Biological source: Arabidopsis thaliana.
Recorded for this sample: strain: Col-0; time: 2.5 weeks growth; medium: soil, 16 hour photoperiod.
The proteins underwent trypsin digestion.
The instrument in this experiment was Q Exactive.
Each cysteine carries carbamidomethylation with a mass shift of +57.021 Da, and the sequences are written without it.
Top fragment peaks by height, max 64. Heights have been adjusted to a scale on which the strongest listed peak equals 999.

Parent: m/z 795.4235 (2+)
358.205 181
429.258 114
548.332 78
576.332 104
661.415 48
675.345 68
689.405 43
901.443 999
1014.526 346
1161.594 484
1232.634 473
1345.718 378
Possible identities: {"PFLAFLPEVQSADR": "90%"}
PTMs: none
Calculated monoisotopic mass: 1588.8249 Da
Error: +4.7 ppm
Share of listed intensity explained: 86%
Stretches of unproven order: P1-F2, P7-E8, V9-R14
Peak identities:
358.205 181 unknown
429.258 114 unknown
548.332 78 unknown
576.332 104 unknown
661.415 48 a6
675.345 68 y6
689.405 43 b6
901.443 999 y8
1014.526 346 y9
1161.594 484 y10
1232.634 473 y11
1345.718 378 y12